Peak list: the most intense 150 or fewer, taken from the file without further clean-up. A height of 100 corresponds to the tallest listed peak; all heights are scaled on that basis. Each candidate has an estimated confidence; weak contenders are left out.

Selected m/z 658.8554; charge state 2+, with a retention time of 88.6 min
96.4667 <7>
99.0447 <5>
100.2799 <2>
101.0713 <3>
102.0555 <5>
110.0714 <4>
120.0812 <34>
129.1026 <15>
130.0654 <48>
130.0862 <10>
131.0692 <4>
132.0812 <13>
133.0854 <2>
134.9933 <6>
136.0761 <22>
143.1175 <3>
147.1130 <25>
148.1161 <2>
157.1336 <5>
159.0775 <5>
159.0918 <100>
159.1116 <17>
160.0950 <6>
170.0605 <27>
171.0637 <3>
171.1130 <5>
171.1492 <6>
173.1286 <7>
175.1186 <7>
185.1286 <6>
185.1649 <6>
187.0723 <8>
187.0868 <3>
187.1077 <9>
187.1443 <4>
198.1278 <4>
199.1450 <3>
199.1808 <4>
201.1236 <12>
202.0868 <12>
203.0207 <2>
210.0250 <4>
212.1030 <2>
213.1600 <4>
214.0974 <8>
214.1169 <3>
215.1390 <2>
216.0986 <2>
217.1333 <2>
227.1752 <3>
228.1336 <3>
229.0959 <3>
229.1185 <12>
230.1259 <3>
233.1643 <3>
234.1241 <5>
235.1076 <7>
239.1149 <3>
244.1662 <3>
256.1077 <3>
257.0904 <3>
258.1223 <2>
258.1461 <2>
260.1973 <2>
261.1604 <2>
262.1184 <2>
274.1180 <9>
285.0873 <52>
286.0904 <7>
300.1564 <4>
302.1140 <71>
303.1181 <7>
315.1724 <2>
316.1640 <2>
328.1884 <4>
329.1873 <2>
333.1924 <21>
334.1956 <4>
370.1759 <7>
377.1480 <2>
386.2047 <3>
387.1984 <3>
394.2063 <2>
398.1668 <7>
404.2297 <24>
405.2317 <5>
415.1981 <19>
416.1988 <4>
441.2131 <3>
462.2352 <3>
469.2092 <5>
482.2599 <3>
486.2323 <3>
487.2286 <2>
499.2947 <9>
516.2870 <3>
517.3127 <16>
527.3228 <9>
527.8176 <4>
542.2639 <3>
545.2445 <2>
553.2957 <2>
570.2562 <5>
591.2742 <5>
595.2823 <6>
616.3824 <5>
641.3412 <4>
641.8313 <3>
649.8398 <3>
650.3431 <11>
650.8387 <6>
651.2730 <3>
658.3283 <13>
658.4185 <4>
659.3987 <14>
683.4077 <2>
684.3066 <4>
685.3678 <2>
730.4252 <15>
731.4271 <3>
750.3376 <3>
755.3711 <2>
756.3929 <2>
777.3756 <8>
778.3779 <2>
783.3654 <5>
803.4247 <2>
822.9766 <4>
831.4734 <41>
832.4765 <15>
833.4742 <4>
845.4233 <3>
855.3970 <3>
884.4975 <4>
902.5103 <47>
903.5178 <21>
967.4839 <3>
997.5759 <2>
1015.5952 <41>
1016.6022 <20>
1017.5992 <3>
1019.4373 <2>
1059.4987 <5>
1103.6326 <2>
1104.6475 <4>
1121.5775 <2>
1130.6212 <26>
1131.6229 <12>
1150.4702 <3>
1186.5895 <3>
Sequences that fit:
1) WDLATNVLAWK	0.99
Formula: C63H93N15O16 | Monoisotopic mass: 1315.6925 Da | Share of listed intensity explained: 54% | Bonds covered: 10 of 10 | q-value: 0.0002 | From protein: Mboa-3 (WBGene00089709, A0A454XUY2) | Position in protein: 301-311
Labelled peaks: 147.1130 y1, 333.1924 y2, 404.2297 y3, 517.3127 y4, 616.3824 y5, 730.4252 y6, 831.4734 y7, 902.5103 y8, 1015.5952 y9, 1130.6212 y10, 302.1140 b2, 415.1981 b3, 486.2323 b4, 129.1026 y1-H2O, 130.0862 y1-NH3, 316.1640 y2-NH3, 884.4975 y8-H2O, 997.5759 y9-H2O, 499.2947 y9-H2O 2+, 783.3654 b7-NH3, 967.4839 b9-NH3, 274.1180 a2, 650.3431 p-NH3 2+, 157.1336 internal LA-CO, 185.1286 internal LA, 185.1649 internal VL-CO, 201.1236 internal DL-CO, 213.1600 internal VL, 214.1169 internal NV, 216.0986 internal TN, 229.1185 internal DL, 258.1223 internal AW, 300.1564 internal DLA, 386.2047 internal ATNV, 159.0918 immonium W, 148.1161 y1 isotope, 160.0950 immonium W isotope, 303.1181 b2 isotope, 334.1956 y2 isotope, 405.2317 y3 isotope, 416.1988 b3 isotope, 650.8387 p-NH3 2+ isotope, 731.4271 y6 isotope, 832.4765 y7 isotope, 833.4742 y7 2nd isotope, 903.5178 y8 isotope, 1016.6022 y9 isotope, 1017.5992 y9 2nd isotope, 1131.6229 y10 isotope

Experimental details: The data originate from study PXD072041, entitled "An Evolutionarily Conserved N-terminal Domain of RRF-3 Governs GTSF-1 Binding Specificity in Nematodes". Species listed for the study: Caenorhabditis briggsae and Pristionchus pacificus. Recorded for this sample: material: whole animals (gravid adults); genotype: wild type; treatment: IgG control (rabbit IgG); time: adult; extract: immunoprecipitation. Digestion was done with trypsin. The fragmentation method was HCD, and the measurements were made on Q Exactive Plus.